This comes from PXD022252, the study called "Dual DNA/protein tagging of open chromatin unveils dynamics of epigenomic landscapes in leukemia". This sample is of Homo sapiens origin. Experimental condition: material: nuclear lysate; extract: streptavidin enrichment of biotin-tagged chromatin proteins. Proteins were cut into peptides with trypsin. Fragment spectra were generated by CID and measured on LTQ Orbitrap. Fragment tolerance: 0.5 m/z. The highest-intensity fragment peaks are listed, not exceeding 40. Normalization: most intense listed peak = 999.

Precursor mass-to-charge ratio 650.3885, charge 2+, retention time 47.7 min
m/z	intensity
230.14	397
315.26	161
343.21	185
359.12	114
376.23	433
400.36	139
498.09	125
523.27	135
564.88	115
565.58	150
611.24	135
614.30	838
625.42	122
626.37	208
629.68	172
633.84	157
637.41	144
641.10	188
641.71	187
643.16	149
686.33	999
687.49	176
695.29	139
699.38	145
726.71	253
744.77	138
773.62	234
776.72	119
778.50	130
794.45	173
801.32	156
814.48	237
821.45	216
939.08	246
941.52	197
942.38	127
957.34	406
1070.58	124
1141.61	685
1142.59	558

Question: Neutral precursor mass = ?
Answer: That works out to 1298.762 Da: (m/z − 1.00728) × 2.

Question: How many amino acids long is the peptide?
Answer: It contains 7 residues.

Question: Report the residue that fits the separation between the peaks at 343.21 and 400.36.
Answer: Observed 57.15, residue mass 57.02, matched to glycine (G).

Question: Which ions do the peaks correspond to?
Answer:
376.23: y1 +K[TMT6plex]
523.27: y2 +F
686.33: y3 +Y
801.32: y4 +D
957.34: y6 +GV
343.21: b1 +[TMT6plex]-I
400.36: b2 +G
614.30: b4 +VD
359.12: y1-NH3
315.26: a1
687.49: y3 isotope

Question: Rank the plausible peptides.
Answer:
  [TMT6plex]-IGVDYFK[TMT6plex] (0.99)

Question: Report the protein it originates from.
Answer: Tetratricopeptide repeat protein 14 (TTC14, Q96N46), residues 313 to 319.

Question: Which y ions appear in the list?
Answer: y1, y2, y3, y4 and y6.